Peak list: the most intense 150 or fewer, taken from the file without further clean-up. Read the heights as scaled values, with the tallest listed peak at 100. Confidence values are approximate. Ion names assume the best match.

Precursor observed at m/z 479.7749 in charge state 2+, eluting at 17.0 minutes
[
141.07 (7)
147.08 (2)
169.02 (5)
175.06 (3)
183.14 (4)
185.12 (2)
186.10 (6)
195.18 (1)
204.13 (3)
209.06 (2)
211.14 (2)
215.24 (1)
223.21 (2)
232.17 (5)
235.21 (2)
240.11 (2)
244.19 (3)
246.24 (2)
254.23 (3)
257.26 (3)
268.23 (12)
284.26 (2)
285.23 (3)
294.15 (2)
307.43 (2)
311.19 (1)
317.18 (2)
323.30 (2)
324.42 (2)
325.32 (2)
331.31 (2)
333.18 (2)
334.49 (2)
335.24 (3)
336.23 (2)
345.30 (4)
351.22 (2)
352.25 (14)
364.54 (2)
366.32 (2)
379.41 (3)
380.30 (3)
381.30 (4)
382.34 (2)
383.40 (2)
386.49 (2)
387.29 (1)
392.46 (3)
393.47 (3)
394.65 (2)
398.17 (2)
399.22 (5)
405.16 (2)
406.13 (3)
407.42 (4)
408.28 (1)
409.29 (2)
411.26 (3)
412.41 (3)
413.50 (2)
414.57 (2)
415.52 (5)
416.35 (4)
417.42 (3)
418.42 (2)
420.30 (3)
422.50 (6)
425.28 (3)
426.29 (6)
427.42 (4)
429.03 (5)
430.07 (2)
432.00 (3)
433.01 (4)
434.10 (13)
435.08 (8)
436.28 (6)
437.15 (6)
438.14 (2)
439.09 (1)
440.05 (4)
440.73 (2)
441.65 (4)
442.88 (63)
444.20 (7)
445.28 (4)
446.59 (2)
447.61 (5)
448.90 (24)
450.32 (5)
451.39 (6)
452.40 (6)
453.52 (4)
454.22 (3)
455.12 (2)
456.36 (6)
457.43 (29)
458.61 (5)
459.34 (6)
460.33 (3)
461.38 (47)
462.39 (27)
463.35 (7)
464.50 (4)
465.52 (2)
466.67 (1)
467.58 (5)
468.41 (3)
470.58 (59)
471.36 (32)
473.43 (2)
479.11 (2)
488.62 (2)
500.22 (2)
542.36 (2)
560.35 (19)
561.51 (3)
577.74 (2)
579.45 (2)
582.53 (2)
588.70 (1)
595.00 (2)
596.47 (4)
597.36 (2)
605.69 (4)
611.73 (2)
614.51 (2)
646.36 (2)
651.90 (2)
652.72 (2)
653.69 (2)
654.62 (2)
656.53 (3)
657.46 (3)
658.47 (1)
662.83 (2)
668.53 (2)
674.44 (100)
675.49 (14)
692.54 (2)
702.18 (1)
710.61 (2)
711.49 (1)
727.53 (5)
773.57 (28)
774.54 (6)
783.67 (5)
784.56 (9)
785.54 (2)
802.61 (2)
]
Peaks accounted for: b1 186.10; y2 232.17; a2 257.26; b2-NH3 268.23; b2 285.23; y3 345.30; b3-H2O 381.30; b3 399.22; y4 459.34; precursor-H2O++ 470.58; y5 560.35; y5 isotope 561.51; y6 674.44; y6 isotope 675.49; b6 727.53; y7 773.57; y7 isotope 774.54; b7 784.56; b7 isotope 785.54
Candidate sequences:
1. [+57.0215]-KVNTNLGR, 0.70
2. K[+57.0215]VNTNLGR, 0.20
Too few site-determining ions to place the modification firmly.
Protein: Transaldolase (NWMN_1672, A0A0H3K955) | Species: Staphylococcus aureus

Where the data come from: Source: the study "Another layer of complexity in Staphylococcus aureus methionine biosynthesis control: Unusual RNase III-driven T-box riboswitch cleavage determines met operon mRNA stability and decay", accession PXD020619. The sample was taken from Staphylococcus aureus subsp. aureus str. Newman. The peptides come from proteins digested with trypsin. Fragmented by CID. MS2 resolution: low (0.5 m/z tolerance).